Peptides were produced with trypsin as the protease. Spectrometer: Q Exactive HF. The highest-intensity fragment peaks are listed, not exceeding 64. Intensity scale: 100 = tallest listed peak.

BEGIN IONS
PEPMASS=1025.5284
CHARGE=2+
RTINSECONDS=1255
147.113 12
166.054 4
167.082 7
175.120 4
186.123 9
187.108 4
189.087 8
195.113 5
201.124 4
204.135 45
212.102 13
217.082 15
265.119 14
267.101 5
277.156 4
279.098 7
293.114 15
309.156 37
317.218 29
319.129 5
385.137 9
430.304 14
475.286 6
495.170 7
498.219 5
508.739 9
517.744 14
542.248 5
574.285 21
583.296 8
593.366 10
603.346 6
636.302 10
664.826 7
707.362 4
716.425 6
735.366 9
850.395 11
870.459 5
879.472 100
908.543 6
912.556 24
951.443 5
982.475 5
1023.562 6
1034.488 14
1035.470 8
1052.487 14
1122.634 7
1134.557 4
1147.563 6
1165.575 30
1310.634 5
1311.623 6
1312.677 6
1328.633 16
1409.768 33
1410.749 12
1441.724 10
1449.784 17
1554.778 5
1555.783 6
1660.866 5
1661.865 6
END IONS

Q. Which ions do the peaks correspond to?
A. {"y1": 147.113, "y2": 204.135, "y3": 317.218, "y4": 430.304, "y5": 593.366, "y8": 908.543, "y9": 1023.562, "y10": 1122.634, "y13": 1449.784, "y15": 1660.866, "y16++": 879.472, "b2": 293.114, "y2-H2O": 186.123, "y2-NH3": 187.108, "y16-H2O++": 870.459, "a2": 265.119, "internal PPN": 309.156, "internal PTEVD": 542.248, "internal PPNPTE": 636.302, "y15 isotope": 1661.865}

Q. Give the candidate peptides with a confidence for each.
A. YEPPNPTEVDTTLYLIGK
Estimated confidence: fairly confident

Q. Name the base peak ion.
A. m/z 879.472 is due to y16++, that is, the last 16 residues (PPNPTEVDTTLYLIGK), charge 2+.

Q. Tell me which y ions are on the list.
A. y1, y2, y3, y4, y5, y8, y9, y10, y13, y15 and y16.

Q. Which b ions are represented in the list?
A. b2.